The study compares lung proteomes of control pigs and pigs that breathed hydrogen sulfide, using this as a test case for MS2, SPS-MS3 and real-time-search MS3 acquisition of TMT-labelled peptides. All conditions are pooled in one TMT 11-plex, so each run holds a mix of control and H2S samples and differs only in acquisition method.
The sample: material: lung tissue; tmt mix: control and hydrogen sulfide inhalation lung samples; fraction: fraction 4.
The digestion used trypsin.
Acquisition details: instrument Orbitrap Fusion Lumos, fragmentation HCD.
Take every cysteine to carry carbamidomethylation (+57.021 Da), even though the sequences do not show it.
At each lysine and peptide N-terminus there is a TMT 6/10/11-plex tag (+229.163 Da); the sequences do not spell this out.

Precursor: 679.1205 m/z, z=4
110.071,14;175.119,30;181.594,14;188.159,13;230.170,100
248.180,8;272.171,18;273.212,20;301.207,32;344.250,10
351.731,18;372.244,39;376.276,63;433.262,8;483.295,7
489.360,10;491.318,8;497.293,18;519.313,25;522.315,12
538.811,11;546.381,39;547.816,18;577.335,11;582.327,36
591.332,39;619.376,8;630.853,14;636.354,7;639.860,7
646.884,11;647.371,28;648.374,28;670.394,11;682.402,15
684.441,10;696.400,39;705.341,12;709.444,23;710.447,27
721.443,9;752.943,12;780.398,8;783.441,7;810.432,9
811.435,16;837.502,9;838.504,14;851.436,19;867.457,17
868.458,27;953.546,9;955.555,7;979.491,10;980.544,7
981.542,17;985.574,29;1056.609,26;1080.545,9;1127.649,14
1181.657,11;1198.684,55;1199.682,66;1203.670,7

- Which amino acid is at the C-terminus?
  That is arginine (R).

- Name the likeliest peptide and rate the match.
  KDYQTSPLLETQAEEHLPR (99%)

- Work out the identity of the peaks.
  175.119 y1 +R; 272.171 y2 +P; 522.315 y4 +HL; 780.398 y6 +EE; 851.436 y7 +A; 979.491 y8 +Q; 1080.545 y9 +T; 351.731 b2 2+ +KD; 433.262 b3 2+ +Y; 497.293 b4 2+ +Q; 547.816 b5 2+ +T; 1181.657 b6 +S; 591.332 b6 2+; 639.860 b7 2+ +P; 696.400 b8 2+ +L; 752.943 b9 2+ +L; 684.441 b2-H2O; 538.811 b5-H2O 2+; 582.327 b6-H2O 2+; 630.853 b7-H2O 2+; 110.071 Imm-H; 230.170 intact tag
Another precursor seems to contribute: AAFQYGIK (2+), giving 372.244 b2; 376.276 y1; 489.360 y2; 519.313 b3; 546.381 y3; 647.371 b4; 709.444 y4; 810.432 b5; 837.502 y5; 867.457 b6; 980.544 b7